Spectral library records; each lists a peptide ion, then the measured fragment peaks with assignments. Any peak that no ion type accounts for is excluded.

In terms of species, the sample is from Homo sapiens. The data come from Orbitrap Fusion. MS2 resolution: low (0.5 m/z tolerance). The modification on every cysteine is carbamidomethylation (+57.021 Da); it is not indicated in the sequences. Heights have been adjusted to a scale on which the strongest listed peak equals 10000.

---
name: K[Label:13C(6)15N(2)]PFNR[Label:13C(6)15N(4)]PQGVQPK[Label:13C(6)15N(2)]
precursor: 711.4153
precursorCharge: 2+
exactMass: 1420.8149
peakList:
  137.10: 5042  # y1-H2O
  155.12: 3177  # y1
  216.11: 1223  # b2-H2O
  234.16: 3531  # b2
  252.09: 10000  # y2
  362.18: 1869  # y3-H2O
  363.13: 2565  # b3-H2O or y3-NH3
  380.16: 800  # y3
  585.81: 6267  # b10++
  643.36: 4504  # b5-H2O or y11++
  661.26: 1296  # b5
  702.24: 4296  # p-H2O++
  761.34: 1283  # y7
  943.42: 1227  # b8
  1041.57: 2433  # y9
  1042.52: 3212  # b9
  1043.43: 1336  # b9 13C
  1152.62: 1737  # b10-H2O
  1170.57: 7338  # b10
  1171.57: 4896  # b10 13C
  1188.55: 1800  # y10
  1189.59: 1617  # y10 13C
  1268.60: 985  # y11-NH3
  1285.60: 2954  # y11
  1286.64: 2312  # y11 13C
Confidence in the match: 99%

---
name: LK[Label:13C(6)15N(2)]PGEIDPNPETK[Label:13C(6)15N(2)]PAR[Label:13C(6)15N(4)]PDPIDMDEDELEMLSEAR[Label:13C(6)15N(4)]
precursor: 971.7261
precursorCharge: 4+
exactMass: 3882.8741
peakList:
  185.14: 1001  # y1
  250.23: 2192  # b2
  256.12: 2090  # y2
  472.26: 2754  # y4
  585.33: 2653  # y5
  716.43: 3961  # y6
  717.41: 1543  # y6 13C
  761.43: 1174  # b7
  845.40: 4617  # y7
  846.43: 2202  # y7 13C
  958.48: 2253  # y8
  959.47: 1045  # y8 13C
  1041.90: 2274  # y27+++
  1087.51: 1646  # y9
  1088.55: 1077  # y9 13C
  1180.24: 1187  # y31+++
  1202.53: 1462  # y10
  1212.58: 10000  # y32+++
  1224.90: 2040  # y21++
  1562.41: 4335  # y27++
  1577.58: 979  # y13
Confidence in the match: 99%

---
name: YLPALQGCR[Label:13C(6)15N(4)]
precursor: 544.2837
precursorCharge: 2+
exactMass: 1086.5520
peakList:
  185.11: 2737  # y1
  249.07: 6421  # a2
  277.12: 1219  # b2
  374.18: 1005  # b3
  402.24: 1952  # y3
  406.39: 5776  # y7++
  530.21: 3779  # y4
  643.34: 6343  # y5
  644.27: 1423  # y5 13C
  714.33: 5854  # y6
  715.27: 2722  # y6 13C
  811.37: 10000  # y7
  812.36: 4060  # y7 13C
Confidence in the match: 99%

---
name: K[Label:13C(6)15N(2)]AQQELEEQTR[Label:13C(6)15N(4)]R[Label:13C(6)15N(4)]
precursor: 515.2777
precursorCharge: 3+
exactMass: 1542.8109
peakList:
  185.07: 2175  # y1
  446.34: 1044  # b4-H2O or y10+++
  452.38: 1198  # y3
  509.18: 3416  # p-H2O+++
  562.39: 822  # y4-H2O
  580.30: 894  # y4
  604.82: 2244  # y9++
  704.45: 10000  # y11++
Confidence in the match: 99%